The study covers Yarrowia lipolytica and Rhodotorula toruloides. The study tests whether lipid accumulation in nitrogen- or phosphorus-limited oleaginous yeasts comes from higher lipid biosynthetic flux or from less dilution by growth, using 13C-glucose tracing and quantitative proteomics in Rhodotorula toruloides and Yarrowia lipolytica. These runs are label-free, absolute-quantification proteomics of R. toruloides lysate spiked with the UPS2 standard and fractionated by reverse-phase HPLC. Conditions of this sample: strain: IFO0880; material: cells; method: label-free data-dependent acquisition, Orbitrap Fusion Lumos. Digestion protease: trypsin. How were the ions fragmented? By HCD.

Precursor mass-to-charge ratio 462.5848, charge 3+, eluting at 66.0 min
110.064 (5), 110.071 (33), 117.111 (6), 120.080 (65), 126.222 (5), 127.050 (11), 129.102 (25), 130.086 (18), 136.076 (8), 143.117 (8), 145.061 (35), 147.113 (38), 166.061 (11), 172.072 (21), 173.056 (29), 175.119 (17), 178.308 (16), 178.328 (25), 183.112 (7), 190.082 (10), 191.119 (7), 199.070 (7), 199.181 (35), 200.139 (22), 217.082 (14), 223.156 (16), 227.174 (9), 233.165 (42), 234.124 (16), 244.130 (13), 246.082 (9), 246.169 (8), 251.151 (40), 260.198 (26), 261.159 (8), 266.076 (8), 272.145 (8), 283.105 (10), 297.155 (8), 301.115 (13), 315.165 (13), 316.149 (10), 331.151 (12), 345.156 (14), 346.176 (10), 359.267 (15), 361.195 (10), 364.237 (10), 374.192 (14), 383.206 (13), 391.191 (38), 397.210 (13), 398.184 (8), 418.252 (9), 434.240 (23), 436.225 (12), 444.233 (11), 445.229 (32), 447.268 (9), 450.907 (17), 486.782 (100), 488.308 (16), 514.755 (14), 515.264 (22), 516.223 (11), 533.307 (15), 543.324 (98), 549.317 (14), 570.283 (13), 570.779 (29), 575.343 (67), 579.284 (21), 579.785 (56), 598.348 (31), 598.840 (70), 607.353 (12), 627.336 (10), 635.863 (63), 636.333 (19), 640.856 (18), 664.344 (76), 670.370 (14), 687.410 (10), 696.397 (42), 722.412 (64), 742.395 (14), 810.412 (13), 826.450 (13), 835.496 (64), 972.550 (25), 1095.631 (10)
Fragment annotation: immonium H = 110.071, immonium F = 120.080, y1-H2O = 129.102, y1-NH3 = 130.086, a2 = 145.061, y1 = 147.113, b2 = 173.056, int SE-H2O = 199.070, int SE = 217.082, int IH-CO = 223.156, int IF-CO = 233.165, int IH = 251.151, y2 = 260.198, int IF = 261.159, b3-H2O = 283.105, b3 = 301.115, int SEV = 316.149, y3 = 359.267, int IHI = 364.237, y7++ = 418.252, y8++ = 486.782, y4 = 488.308, y9++ = 543.324, y5 = 575.343, y10-H2O++ = 598.348, y10-NH3++ = 598.840, y10++ = 607.353, y11++ = 635.863, b6 = 664.344, y6 = 722.412, y7 = 835.496, y8 = 972.550
Rank 1: DGQIHIFSEVIK
Match confidence: almost certain, 99%
Mods: none
Elemental formula: C63H100N16O19
Monoisotopic mass: 1384.7351 Da
Share of listed intensity explained: 56%
Backbone bonds with an ion: 11 of 11
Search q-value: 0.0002